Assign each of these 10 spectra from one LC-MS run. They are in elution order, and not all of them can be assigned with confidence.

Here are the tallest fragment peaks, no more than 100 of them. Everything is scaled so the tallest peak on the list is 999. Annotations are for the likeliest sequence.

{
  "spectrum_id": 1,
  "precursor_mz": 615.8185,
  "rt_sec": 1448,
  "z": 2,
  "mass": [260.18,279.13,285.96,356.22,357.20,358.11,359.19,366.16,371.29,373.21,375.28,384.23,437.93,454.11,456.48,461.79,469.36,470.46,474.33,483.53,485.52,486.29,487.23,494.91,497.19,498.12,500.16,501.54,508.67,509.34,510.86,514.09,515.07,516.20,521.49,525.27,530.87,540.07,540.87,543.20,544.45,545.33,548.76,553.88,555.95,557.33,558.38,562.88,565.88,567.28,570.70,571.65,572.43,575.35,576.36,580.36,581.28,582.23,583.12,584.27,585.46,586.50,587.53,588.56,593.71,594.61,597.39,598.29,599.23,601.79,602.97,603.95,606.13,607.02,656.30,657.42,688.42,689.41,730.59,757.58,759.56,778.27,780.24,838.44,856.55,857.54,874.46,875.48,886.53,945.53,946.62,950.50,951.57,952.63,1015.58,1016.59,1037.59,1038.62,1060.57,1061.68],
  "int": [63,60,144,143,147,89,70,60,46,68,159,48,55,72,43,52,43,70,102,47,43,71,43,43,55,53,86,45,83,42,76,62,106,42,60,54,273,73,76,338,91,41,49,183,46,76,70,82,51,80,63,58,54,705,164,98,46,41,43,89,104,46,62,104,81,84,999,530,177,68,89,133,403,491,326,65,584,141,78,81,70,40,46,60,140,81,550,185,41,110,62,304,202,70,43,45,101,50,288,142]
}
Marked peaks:
y3 +NNK 375.28
y4 +V 474.33
y5 +T 575.35
y6 +I 688.42
y8 +N[Deamidated]A 874.46
y9 +A 945.53
y10 +D 1060.57
y10++ 530.87
y11++ +V 580.36
b4 357.20
b6 +N[Deamidated]A 543.20
b7 +I 656.30
b9 +TV 856.55
y5-H2O 557.33
b5-H2O 454.11
b6-H2O 525.27
b9-H2O 838.44
parent-H2O++ 607.02
y5 iso1 576.36
b7 iso1 657.42
y6 iso1 689.41
b9 iso1 857.54
y8 iso1 875.48
y9 iso1 946.62
y10 iso1 1061.68
Peptide: AVDAN[Deamidated]AITVNNK (98%)
PTMs: deamidation on N5
Monoisotopic mass: 1229.6252 Da
Cleavages seen: 8 of 11
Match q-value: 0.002

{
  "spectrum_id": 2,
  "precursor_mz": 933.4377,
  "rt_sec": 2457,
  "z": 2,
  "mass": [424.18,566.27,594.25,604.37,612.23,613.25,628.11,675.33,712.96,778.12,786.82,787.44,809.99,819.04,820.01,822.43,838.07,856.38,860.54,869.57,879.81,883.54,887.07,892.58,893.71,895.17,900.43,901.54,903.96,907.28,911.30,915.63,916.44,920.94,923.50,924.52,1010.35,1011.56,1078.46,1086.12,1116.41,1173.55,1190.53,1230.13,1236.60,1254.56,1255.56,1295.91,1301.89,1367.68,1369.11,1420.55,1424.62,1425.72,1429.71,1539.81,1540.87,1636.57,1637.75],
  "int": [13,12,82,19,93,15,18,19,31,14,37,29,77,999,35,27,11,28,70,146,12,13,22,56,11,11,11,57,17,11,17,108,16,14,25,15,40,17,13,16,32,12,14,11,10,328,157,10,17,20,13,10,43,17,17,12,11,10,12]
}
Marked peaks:
y8 675.33
y9 +M[Oxidation] 822.43
y10 +T 923.50
y11 +S 1010.35
y13 +PF 1254.56
y14 +L 1367.68
y15 +G 1424.62
y15++ 712.96
y17++ +PN[Deamidated] 819.04
y18++ +T 869.57
b7 612.23
b9 +PF 856.38
y17-H2O++ 809.99
b7-H2O 594.25
b7 iso1 613.25
y10 iso1 924.52
y13 iso1 1255.56
y15 iso1 1425.72
Peptide: GATPN[Deamidated]GLPFSTM[Oxidation]AGQTGGGK (98%)
PTMs: deamidation on N5 and oxidation on M12
Monoisotopic mass: 1864.8625 Da
Cleavages seen: 9 of 19
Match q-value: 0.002

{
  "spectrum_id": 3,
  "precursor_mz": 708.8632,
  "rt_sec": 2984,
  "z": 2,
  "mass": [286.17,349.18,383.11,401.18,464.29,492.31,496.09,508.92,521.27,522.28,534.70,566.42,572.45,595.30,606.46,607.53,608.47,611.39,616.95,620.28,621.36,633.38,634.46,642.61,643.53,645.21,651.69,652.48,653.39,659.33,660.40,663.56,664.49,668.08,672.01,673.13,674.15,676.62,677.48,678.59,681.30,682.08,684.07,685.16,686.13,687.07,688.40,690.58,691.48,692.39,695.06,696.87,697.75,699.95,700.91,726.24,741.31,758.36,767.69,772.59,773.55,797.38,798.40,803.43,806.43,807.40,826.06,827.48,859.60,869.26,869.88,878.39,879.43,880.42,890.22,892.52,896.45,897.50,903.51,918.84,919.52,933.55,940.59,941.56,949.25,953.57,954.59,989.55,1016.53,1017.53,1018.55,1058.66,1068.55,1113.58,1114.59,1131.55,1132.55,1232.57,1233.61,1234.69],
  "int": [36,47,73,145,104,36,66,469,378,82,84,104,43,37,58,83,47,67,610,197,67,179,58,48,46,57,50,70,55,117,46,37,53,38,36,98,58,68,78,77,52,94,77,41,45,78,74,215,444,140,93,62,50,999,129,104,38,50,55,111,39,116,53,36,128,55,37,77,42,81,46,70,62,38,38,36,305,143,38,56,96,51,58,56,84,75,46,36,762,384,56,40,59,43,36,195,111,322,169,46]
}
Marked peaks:
y3 +TTK 349.18
y4 +N[Deamidated] 464.29
y5 +G 521.27
y6 +V 620.28
y7 +A 691.48
y8 +D 806.43
y9 +L 919.52
y10 +P 1016.53
y10++ 508.92
y11 +D 1131.55
y11++ 566.42
y12 +T 1232.57
y12++ 616.95
b3 +AIT 286.17
b4 +D 401.18
b6 +PL 611.39
b7 +D 726.24
b8 +A 797.38
b9 +V 896.45
b10 +G 953.57
b11 +N[Deamidated] 1068.55
y11-H2O 1113.58
b4-H2O 383.11
b9-H2O 878.39
parent-H2O++ 699.95
y5 iso1 522.28
y6 iso1 621.36
y7 iso1 692.39
b8 iso1 798.40
y8 iso1 807.40
b9 iso1 897.50
b10 iso1 954.59
y10 iso1 1017.53
y11 iso1 1132.55
y12 iso1 1233.61
Peptide: AITDPLDAVGN[Deamidated]TTK (99%)
PTMs: deamidation on N11
Monoisotopic mass: 1415.7144 Da
Cleavages seen: 10 of 13
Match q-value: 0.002

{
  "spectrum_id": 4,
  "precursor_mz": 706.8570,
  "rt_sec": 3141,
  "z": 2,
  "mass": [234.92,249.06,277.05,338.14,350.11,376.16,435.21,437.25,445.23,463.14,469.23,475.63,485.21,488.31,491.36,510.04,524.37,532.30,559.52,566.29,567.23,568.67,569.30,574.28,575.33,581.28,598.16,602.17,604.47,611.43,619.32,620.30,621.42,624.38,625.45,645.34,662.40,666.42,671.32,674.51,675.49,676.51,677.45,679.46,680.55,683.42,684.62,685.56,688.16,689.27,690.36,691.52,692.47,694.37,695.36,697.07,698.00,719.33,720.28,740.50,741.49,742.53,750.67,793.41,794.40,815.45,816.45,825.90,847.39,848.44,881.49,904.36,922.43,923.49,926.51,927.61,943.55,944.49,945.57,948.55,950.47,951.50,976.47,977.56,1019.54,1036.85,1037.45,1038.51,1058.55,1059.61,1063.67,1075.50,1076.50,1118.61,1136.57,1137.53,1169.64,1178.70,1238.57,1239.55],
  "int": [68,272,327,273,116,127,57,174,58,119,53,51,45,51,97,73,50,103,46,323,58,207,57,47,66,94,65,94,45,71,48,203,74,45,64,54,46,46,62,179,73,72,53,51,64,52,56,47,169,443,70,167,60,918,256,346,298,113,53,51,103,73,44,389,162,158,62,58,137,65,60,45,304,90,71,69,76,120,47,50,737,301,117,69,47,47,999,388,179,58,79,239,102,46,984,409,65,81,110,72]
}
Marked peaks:
y2 +YR 338.14
y3 +V 437.25
y4 +Q[Deamidated] 566.29
y5 +Q 694.37
y6 +V 793.41
y7 +E 922.43
y8 +D 1037.45
y9 +V 1136.57
b2 +YL 277.05
b3 +V 376.16
b4 +D 491.36
b5 +E 620.30
b6 +V 719.33
b7 +Q 847.39
b8 +Q[Deamidated] 976.47
b9 +V 1075.50
b10 +Y 1238.57
y7-H2O 904.36
y8-H2O 1019.54
y9-H2O 1118.61
b9-NH3 1058.55
a2 249.06
y4 iso1 567.23
b5 iso1 621.42
y5 iso1 695.36
b6 iso1 720.28
y6 iso1 794.40
b7 iso1 848.44
y7 iso1 923.49
b8 iso1 977.56
y8 iso1 1038.51
b9-NH3 iso1 1059.61
b9 iso1 1076.50
y9 iso1 1137.53
b10 iso1 1239.55
Peptide: YLVDEVQQ[Deamidated]VYR (95%)
PTMs: deamidation on Q8
Monoisotopic mass: 1411.6983 Da
Cleavages seen: 9 of 10
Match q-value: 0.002

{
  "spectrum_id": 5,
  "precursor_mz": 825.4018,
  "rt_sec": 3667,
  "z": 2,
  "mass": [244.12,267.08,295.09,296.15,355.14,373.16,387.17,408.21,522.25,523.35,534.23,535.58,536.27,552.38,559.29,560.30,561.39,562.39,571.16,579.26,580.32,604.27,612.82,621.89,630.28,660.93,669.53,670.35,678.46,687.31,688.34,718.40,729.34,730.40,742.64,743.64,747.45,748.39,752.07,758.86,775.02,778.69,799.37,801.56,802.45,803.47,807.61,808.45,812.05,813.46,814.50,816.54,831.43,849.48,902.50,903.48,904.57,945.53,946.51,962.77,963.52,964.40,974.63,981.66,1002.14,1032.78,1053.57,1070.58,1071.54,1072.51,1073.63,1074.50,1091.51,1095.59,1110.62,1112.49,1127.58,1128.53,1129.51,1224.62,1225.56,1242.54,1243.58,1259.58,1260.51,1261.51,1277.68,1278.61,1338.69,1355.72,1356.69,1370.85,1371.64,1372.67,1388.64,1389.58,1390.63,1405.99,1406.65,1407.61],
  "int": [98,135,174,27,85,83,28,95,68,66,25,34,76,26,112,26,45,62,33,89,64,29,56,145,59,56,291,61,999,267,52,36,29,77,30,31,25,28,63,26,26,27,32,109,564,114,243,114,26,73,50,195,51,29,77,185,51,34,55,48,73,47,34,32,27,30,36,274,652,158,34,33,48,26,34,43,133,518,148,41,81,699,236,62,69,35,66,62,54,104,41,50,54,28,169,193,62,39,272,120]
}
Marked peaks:
y2 +PK 244.12
y3 +E 373.16
y4 +W 559.29
y5 +A 630.28
y6 +G 687.31
y7 +N[Deamidated] 802.45
y8 +T 903.48
y10 +PA 1071.54
y10++ 536.27
y11 +G 1128.53
y12 +N 1242.54
y12++ 621.89
y13 +L 1355.72
y13++ 678.46
b2 +FF 295.09
b3 +L 408.21
b4 +N 522.25
b5 +G 579.26
b7 +PA 747.45
b9 +TN[Deamidated] 963.52
b11 +GA 1091.51
b12 +W 1277.68
b13 +E 1406.65
y3-H2O 355.14
y10-H2O 1053.57
y11-H2O 1110.62
y12-H2O 1224.62
y12-NH3 1225.56
y13-NH3 1338.69
b5-NH3 562.39
b7-H2O 729.34
b7-NH3 730.40
b8-NH3 831.43
b9-H2O 945.53
b9-NH3 946.51
b12-H2O 1259.58
b12-NH3 1260.51
b13-H2O 1388.64
b13-NH3 1389.58
a2 267.08
parent-H2O++ 816.54
y4 iso1 560.30
y6 iso1 688.34
y7 iso1 803.47
y8 iso1 904.57
b9 iso1 964.40
y10 iso1 1072.51
y11 iso1 1129.51
y12 iso1 1243.58
b12-NH3 iso1 1261.51
b12 iso1 1278.61
y13 iso1 1356.69
b13-NH3 iso1 1390.63
b13 iso1 1407.61
Peptide: FFLNGPATN[Deamidated]GAWEPK (95%)
PTMs: deamidation on N9
Monoisotopic mass: 1648.7886 Da
Cleavages seen: 11 of 14

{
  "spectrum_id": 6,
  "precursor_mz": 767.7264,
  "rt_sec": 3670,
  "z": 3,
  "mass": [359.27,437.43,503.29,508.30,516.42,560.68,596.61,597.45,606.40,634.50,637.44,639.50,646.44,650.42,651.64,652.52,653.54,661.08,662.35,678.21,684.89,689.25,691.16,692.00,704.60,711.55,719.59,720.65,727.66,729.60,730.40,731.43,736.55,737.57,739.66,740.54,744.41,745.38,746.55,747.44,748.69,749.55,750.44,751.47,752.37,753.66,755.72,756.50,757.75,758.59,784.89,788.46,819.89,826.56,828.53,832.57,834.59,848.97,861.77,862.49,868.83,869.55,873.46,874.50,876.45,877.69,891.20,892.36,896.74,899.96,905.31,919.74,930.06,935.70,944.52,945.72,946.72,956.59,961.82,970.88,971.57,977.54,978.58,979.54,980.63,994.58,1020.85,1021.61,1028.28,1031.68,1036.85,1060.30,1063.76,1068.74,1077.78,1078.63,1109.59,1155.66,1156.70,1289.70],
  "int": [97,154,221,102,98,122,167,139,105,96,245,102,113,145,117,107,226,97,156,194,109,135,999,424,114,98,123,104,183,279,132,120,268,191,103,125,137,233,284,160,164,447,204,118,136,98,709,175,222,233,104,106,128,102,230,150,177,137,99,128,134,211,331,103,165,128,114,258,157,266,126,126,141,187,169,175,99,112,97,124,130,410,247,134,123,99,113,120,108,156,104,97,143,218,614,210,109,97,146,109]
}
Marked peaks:
y4 508.30
y5 +E 637.44
y6 +V 736.55
y7 +H 873.46
y8 +A 944.52
y9 +S 1031.68
y13++ 727.66
y15++ +KD 848.97
y18++ +GGE 970.88
y19+++ +M 691.16
b11 1155.66
b17++ 896.74
y7 iso1 874.50
Peptide: IDMGGEKDVPLISAHVESVFR at M+2 (90%)
PTMs: none
Monoisotopic mass: 2298.1678 Da
Cleavages seen: 11 of 20

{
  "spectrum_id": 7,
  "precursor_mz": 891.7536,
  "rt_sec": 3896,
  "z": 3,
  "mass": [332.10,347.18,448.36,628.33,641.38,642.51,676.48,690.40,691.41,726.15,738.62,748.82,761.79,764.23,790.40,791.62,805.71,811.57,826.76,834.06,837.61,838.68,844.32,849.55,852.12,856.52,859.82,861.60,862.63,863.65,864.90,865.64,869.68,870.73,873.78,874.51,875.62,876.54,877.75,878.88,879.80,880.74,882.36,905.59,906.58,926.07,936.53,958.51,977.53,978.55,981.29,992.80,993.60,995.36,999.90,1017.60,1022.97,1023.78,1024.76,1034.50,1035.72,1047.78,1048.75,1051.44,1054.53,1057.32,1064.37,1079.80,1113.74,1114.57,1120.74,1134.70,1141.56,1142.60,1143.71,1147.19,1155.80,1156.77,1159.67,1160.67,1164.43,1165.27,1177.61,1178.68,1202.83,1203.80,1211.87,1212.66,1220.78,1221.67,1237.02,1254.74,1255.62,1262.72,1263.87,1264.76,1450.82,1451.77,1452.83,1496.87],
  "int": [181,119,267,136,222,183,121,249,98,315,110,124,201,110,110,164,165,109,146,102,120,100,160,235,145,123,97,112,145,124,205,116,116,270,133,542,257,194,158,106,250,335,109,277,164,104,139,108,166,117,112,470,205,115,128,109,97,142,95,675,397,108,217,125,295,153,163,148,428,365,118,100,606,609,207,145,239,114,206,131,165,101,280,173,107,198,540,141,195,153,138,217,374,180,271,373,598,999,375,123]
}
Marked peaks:
y3 +LSK 347.18
y4 +T 448.36
y6 +DI 676.48
b6 690.40
b9 +TAD 977.53
b11 +SI 1177.61
b11-H2O 1159.67
b6 iso1 691.41
b9 iso1 978.55
b11-H2O iso1 1160.67
b11 iso1 1178.68
Peptide: M[Oxidation]TIQTVTADSITMDIEDN[Deamidated]DITLSK at M+1 (70%); or M[Oxidation]TIQTVTADSITMDIEDNDITLSK at M+2 (15%); or M[Oxidation]TIQ[Deamidated]TVTADSITMDIEDNDITLSK at M+1 (5%)

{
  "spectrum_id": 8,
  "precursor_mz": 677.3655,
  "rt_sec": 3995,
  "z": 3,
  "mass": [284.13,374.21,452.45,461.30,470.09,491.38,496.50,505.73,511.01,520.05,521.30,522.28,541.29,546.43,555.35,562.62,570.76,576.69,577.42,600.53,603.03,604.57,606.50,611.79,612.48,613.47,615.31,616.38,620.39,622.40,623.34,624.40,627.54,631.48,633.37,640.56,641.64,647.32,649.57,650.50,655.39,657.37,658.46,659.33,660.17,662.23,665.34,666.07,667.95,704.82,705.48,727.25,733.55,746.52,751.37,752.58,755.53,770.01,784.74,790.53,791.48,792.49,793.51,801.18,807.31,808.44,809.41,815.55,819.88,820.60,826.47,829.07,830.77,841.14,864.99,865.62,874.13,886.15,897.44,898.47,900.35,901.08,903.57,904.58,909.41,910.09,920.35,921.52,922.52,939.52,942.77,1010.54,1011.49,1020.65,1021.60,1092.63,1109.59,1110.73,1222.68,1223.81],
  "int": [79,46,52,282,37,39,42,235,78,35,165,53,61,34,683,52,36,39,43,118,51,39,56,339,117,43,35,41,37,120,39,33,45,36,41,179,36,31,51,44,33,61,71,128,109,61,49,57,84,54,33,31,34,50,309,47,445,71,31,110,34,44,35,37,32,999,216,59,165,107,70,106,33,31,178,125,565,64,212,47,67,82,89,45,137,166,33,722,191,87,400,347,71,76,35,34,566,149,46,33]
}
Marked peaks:
y3 +NIK 374.21
y4 +F 521.30
y5 +T 622.40
y6 +E 751.37
y7 +G 808.44
y8 +I 921.52
y8++ 461.30
y9 +V 1020.65
y16++ 874.13
y17++ +A 909.41
b3 +VLA 284.13
b9 897.44
b10 +L 1010.54
b10++ 505.73
b11 +V 1109.59
b11++ 555.35
b12 +I 1222.68
b12++ 611.79
b13++ +G 640.56
b15++ +ET 755.53
b16++ +F 829.07
b18++ +NI 942.77
y8-H2O 903.57
y16-H2O++ 864.99
b16-H2O++ 819.88
y4 iso1 522.28
y5 iso1 623.34
y7 iso1 809.41
b9 iso1 898.47
y8 iso1 922.52
b10 iso1 1011.49
y9 iso1 1021.60
b11 iso1 1110.73
b12 iso1 1223.81
Peptide: VLAPN[Deamidated]GTENLVIGETFNIK (90%)
PTMs: deamidation on N5
Monoisotopic mass: 2029.0732 Da
Cleavages seen: 11 of 18
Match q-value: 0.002

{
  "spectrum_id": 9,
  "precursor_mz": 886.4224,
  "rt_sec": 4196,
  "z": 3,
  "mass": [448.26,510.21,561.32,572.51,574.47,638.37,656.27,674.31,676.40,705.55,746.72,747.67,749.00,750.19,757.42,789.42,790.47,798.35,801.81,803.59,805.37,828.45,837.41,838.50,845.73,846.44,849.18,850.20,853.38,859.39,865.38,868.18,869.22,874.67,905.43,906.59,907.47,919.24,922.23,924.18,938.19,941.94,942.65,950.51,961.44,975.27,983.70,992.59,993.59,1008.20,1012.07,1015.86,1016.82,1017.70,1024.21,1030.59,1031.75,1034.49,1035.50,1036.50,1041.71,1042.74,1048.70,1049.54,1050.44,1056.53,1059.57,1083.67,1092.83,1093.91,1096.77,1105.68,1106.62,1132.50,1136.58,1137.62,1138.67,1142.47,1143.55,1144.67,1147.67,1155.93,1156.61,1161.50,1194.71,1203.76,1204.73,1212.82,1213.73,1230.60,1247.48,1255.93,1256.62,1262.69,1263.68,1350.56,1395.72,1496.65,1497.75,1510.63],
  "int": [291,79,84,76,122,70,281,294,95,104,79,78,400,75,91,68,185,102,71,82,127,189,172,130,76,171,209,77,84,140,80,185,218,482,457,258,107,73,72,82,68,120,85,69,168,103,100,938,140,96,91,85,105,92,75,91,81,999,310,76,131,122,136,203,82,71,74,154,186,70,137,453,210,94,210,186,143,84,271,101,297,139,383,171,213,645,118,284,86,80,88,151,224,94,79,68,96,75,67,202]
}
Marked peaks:
y4 448.26
y5 +I 561.32
y6 +D 676.40
y19++ 1041.71
y22++ +IQT 1212.82
b6 674.31
b8 +TA 846.44
b9 +D 961.44
b11 +SI 1161.50
b12 +T 1262.69
b6-H2O 656.27
b7-H2O 757.42
b8-H2O 828.45
b11-H2O 1143.55
b19++ or b10 1048.70
y21++ or b21++ 1155.93
b11-H2O iso1 1144.67
Peptide: MTIQTVTADSITMDIEDN[Deamidated]DITLSK at M+1 (60%); or MTIQTVTADSITMDIEDNDITLSK at M+2 (25%)

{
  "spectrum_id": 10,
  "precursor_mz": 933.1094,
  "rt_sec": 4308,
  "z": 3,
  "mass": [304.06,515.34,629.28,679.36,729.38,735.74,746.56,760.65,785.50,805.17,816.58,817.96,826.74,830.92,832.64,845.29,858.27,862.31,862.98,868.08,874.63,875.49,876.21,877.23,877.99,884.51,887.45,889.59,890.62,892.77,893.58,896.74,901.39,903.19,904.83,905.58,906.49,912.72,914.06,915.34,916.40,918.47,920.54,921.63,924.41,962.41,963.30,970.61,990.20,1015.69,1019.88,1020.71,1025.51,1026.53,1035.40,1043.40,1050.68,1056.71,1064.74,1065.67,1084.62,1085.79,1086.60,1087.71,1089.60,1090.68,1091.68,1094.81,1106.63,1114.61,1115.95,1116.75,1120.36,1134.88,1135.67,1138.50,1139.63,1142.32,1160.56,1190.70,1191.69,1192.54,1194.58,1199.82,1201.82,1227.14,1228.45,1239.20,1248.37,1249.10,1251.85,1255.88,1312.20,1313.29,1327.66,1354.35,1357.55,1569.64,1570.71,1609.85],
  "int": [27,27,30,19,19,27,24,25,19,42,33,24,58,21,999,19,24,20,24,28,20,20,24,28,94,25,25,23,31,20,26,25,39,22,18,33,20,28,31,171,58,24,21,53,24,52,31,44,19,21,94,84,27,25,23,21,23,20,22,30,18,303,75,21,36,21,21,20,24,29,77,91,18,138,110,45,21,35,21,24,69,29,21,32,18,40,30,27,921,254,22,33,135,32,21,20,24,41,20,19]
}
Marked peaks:
y5 515.34
y7 +DV 729.38
y9 +GE 915.34
y10 +Q 1043.40
y11 +A 1114.61
y13 +VN 1327.66
y19++ 1050.68
y20++ +A 1085.79
b12 1194.58
b13 +Y 1357.55
b15 +LV 1569.64
b17++ +NA 877.99
b26++ 1312.20
y10-H2O 1025.51
y9 iso1 916.40
b15 iso1 1570.71
Peptide: NPGN[Deamidated]GDAAFYGEYLVNAQGEDVVAGIR (75%); or N[Deamidated]PGNGDAAFYGEYLVNAQGEDVVAGIR (10%)

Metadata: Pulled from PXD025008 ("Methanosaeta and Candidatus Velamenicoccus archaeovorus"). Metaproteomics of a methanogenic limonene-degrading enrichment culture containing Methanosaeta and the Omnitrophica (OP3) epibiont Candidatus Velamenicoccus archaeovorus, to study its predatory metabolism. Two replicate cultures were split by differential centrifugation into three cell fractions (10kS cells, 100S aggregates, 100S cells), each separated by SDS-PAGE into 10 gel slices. Sample conditions: run type: fraction series; organism: Methanosaeta and Candidatus Velamenicoccus archaeovorus (enrichment culture); material: cells; medium: methanogenic medium with limonene as carbon source; fraction: gel slice 02. The digestion used trypsin. How were the spectra acquired? On LTQ Orbitrap Velos, using CID. Expect fragment mass errors of up to 0.5 m/z.